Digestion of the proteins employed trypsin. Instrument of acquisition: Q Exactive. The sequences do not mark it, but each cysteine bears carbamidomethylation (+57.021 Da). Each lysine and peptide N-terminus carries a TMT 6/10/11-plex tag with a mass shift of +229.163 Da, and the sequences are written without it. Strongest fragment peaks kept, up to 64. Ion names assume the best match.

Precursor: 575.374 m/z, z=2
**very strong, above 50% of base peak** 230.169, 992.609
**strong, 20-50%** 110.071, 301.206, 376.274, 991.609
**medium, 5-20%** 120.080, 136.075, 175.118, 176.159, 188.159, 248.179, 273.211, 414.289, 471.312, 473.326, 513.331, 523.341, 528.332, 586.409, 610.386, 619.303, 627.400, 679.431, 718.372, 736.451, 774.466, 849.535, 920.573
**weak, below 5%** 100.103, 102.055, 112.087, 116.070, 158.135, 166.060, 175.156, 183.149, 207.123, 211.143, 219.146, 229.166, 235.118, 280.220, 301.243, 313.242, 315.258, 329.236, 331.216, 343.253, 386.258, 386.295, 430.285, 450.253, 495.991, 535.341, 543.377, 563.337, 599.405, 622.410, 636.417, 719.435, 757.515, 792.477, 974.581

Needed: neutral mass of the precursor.
The value is 1148.733 Da, the product of (m/z − 1.00728) and 2.

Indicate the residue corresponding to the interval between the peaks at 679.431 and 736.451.
The spacing comes out at 57.020. That corresponds to glycine (G), residue mass 57.021.

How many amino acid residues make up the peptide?
The peptide has 7 residues.

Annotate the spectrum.
376.274 y1 | 523.341 y2 | 622.410 y3 | 679.431 y4 | 736.451 y5 | 849.535 y6 | 301.206 b1 | 414.289 b2 | 471.312 b3 | 528.332 b4 | 627.400 b5 | 774.466 b6 | 273.211 a1 | 386.295 a2 | 599.405 a5 | 120.080 F immonium | 230.169 tag ion

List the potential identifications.
ALGGVFK
P(correct): 0.99

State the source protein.
YTH domain-containing protein (NEMVEDRAFT_v1g223056, A7T6L4), residues 46 to 52; the same sequence is also encoded elsewhere (other genes: 1).

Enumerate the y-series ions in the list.
y1, y2, y3, y4, y5 and y6.